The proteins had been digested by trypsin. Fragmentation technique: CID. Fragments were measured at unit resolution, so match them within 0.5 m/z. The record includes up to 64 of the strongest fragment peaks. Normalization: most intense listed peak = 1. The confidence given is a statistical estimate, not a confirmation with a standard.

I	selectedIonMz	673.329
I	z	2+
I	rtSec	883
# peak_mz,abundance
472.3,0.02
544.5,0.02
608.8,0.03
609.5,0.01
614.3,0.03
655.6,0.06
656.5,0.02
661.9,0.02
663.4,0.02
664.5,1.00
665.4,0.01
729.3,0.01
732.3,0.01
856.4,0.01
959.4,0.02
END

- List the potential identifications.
  EEKTEDAAPVEK (confident, 99%)

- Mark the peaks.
  * 472.3 = y4
* 614.3 = y6
* 608.8 = y11 2+
* 732.3 = b6
* 856.4 = b8-H2O
* 664.5 = precursor-H2O 2+

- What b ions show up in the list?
  b6.

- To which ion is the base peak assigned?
  m/z 664.5 is labelled precursor-H2O 2+, which refers to the whole peptide after loss of water.

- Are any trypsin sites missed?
  The enzyme failed to cut after K3, giving a count of 1.